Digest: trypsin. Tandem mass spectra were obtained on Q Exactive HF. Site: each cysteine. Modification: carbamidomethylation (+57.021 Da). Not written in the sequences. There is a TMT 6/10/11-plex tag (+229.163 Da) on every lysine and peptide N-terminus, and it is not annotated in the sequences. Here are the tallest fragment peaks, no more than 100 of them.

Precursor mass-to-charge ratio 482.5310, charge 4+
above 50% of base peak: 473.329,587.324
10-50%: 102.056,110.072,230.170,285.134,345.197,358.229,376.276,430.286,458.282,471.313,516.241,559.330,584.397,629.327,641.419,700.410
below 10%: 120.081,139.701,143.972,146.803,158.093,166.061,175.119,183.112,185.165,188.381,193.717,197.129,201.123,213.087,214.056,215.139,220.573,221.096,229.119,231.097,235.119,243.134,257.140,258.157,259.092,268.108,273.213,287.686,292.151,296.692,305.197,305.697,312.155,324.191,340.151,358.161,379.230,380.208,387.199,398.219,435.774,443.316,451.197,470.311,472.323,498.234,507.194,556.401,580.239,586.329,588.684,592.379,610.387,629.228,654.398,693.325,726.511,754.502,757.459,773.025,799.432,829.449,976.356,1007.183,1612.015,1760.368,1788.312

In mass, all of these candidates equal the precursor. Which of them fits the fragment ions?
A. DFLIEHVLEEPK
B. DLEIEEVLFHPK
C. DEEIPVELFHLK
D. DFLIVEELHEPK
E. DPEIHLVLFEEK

The answer is B. Per candidate, the matched b and y ions number 3 for A, 12 for B, 2 for C, 3 for D and 2 for E.

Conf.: 99%
Ions assigned: 473.329 y2; 587.324 b3; 110.072 imm(H); 345.197 b1; 458.282 b2; 102.056 imm(E); 376.276 y1; 559.330 a3; 230.170 intact tag; 430.286 a2; 700.410 b4; 285.134 int. FH; 259.092 int. EE; 120.081 imm(F); 305.697 y3(2+); 201.123 int. EV-CO; 229.119 int. EV; 340.151 int. EEV-H2O; 243.134 int. LE; 257.140 int. FH-CO; 610.387 y3; 358.161 int. EEV; 398.219 int. LFH; 231.097 int. EE-CO; 757.459 y4; 215.139 int. LE-CO; 829.449 b5; 379.230 y4(2+); 435.774 y5(2+); 235.119 int. HP; 592.379 y3-H2O